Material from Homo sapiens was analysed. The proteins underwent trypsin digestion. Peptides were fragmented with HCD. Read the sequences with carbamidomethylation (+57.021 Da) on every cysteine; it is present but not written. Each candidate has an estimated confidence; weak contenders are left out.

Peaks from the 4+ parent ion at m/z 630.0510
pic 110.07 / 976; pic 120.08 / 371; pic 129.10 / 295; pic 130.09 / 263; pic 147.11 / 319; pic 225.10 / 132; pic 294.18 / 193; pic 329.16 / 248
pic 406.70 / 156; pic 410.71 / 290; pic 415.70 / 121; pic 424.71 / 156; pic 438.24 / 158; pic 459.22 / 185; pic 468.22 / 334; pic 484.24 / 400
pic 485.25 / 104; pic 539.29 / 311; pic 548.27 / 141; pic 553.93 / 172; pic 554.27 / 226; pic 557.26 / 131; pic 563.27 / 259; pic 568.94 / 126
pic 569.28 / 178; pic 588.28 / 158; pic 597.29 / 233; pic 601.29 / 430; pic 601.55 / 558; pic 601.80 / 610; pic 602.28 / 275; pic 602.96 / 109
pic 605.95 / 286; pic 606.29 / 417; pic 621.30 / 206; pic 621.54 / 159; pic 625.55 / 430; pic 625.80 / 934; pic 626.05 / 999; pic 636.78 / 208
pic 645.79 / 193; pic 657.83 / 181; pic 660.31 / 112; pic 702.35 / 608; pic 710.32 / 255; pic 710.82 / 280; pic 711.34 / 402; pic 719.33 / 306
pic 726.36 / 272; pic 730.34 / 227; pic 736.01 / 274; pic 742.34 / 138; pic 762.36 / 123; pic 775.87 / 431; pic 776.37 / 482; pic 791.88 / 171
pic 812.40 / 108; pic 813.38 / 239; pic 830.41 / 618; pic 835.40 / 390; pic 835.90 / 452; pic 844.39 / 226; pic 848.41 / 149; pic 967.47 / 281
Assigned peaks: 110.07: H immonium, 120.08: F immonium, 129.10: y1-H2O+, 130.09: y1-NH3+, 147.11: y1+, 225.10: internal SH, 294.18: y2+, 329.16: b3+, 406.70: y7-H2O++, 415.70: y7++, 424.71: b8++, 438.24: y4+, 459.22: b9-H2O++, 468.22: b9++, 484.24: y8++, 539.29: y5+, 557.26: y14+++, 563.27: b15+++, 601.29: y21++++, 601.55: y21++++ iso1, 601.80: y21++++ iso2, 602.96: y15+++, 605.95: b16+++, 606.29: b16+++ iso1, 625.55: precursor-H2O++++, 625.80: precursor-NH3++++, 626.05: precursor-NH3++++ iso1, 636.78: b12-H2O++, 645.79: b12++, 657.83: y11++, 660.31: b17+++, 702.35: y6+, 710.32: b13-H2O++, 710.82: b13-H2O++ iso1, 711.34: b7+, 719.33: b13++, 726.36: y12++, 730.34: y19+++, 775.87: b14++, 776.37: b14++ iso1, 791.88: y13++, 812.40: y7-H2O+, 813.38: y7-NH3+, 830.41: y7+, 835.40: y14++, 835.90: y14++ iso1, 844.39: b15++, 848.41: b8+, 967.47: y8+
Top candidate: N(deam)GRPPTSHSMHSFLHQYTGSFK, probability 0.99
Modifications: deamidation on N1; Formula: C111H161N33O33S; Monoisotopic mass: 2516.1655 Da; Precursor error: +3.7 ppm; Intensity explained: 85%; Species: Homo sapiens; Observed mass: 2516.175 Da; Stretches of unproven order: G2-R3, P4-S7, G19-S20